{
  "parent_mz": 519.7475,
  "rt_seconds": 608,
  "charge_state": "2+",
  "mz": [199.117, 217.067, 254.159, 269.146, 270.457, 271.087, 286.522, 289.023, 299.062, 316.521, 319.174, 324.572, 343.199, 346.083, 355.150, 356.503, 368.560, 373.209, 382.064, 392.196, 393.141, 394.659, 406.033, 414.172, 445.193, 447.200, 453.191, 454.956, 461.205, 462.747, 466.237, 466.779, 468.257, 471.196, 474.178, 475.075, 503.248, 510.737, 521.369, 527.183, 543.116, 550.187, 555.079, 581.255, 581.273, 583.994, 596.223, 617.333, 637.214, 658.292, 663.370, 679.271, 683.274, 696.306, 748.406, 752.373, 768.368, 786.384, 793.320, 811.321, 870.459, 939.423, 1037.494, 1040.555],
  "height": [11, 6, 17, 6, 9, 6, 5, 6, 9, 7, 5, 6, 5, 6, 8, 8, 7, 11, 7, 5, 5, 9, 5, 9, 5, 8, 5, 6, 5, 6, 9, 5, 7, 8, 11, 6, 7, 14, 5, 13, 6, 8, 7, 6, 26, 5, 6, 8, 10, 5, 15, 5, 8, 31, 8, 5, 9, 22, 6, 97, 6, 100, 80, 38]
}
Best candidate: VKDDDFGSR (confidence 0.99)
Mods: none | Theoretical neutral mass: 1037.4778 Da | Precursor error: +2.6 ppm | Share of listed intensity explained: 37% | Bond coverage: 6 of 8 | Protein match: Hypothetical ATP-dependent protease La (BruAb2_0340, Q579B3) | Protein positions: 224-232 | Taxon: Brucella abortus | Observed mass: 1037.480 Da | Stretches of unproven order: G7-R9
Peak annotations:
319.17 y3
343.20 b3
461.21 y8-H2O^2
466.24 y4
510.74 precursor-H2O^2
581.27 y5
679.27 y6-NH3
696.31 y6
793.32 y7-H2O
811.32 y7
939.42 y8

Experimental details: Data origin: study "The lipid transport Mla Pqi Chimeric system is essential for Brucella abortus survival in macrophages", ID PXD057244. Sample origin: Brucella abortus. The sample: material: cell lysate; extract: Strep-tag affinity pull-down of MpcA (MagStrep XT beads). Cleaved with trypsin. Tandem mass spectra were obtained on timsTOF Pro.